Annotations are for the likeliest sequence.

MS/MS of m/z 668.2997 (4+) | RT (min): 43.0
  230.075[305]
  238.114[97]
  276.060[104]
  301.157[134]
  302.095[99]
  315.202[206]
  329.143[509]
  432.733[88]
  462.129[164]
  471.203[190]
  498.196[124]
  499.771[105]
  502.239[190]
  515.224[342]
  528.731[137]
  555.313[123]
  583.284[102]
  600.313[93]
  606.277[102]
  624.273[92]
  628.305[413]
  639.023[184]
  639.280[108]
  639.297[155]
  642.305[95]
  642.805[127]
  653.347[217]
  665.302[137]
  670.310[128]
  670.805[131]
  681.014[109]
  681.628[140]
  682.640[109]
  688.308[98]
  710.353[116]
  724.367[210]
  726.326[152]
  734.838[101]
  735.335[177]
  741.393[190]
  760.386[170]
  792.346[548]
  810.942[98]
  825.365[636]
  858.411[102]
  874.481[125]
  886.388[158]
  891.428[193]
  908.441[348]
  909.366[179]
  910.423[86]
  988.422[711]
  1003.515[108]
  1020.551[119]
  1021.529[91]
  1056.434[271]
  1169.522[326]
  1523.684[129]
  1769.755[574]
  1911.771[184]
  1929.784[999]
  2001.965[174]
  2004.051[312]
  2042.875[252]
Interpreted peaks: 665.302 -> y5 | 909.366 -> y7 | 1056.434 -> y8 | 528.731 -> y8 2+ | 1169.522 -> y9 | 670.310 -> y11 2+ | 734.838 -> y12 2+ | 792.346 -> y13 2+ | 1769.755 -> y15 | 1929.784 -> y16 | 2042.875 -> y17 | 681.628 -> y17 3+ | 230.075 -> b2 | 329.143 -> b3 | 515.224 -> b4 | 628.305 -> b5 | 741.393 -> b6 | 726.326 -> y12-NH3 2+ | 1911.771 -> y16-H2O | 498.196 -> b4-NH3 | 724.367 -> b6-NH3 | 301.157 -> a3 | 600.313 -> a5 | 302.095 -> int(DAD) | 462.129 -> int(C(cam)DAD) | 735.335 -> y12 2+ isotope
Top candidate: DNVWLIC(cam)DADEGLLFDEDHEHK, almost certain
Monoisotopic mass: 2669.1704 Da; Precursor error: -0.3 ppm; Backbone bonds with an ion: 13 of 21; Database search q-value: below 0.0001; Precursor neutral mass: 2669.170 Da; Order not fixed by the main ion series: D1-N2, D8-A9, G12-L13, D16-E17, D18-K22

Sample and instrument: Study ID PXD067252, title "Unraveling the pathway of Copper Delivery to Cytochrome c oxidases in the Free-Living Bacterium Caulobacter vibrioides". Material from Caulobacter vibrioides NA1000 was analysed. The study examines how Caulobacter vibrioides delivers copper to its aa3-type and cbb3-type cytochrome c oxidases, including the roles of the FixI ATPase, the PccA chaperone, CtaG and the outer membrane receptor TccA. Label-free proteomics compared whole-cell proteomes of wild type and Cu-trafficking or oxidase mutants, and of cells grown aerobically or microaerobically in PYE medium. Peptides were generated by digestion with trypsin. What were the spectra measured on? timsTOF Pro.